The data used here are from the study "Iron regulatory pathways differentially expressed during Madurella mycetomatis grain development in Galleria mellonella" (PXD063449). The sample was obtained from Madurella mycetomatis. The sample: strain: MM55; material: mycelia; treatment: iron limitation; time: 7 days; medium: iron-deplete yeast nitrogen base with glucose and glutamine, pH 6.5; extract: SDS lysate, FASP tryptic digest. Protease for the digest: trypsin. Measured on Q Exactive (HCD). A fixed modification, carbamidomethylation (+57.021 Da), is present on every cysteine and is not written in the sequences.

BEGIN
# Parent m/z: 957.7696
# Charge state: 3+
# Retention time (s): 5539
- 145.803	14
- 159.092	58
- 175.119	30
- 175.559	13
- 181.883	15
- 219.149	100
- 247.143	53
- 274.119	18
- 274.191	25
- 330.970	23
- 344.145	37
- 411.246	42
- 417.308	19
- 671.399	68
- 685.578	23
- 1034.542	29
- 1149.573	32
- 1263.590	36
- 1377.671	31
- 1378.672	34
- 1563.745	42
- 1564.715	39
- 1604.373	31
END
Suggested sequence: FVIDDANMDWTWNDNTFDFIHVR
Conf.: good, 90%
Modified residues: none
Mass error: +3.9 ppm
Bonds covered: 9 of 22
Source protein: Demethylmenaquinone methyltransferase (MMYC01_203057, A0A175W683)
Location: 202-224
Ion assignments:
a2 219.15
y5 671.40
imm W 159.09
b2 247.14
y12 1563.75
y3 411.25
int(IDD) 344.15
y10 1263.59
y11 M+1 1378.67
y11 1377.67
y1 175.12
y8 1034.54
y2 274.19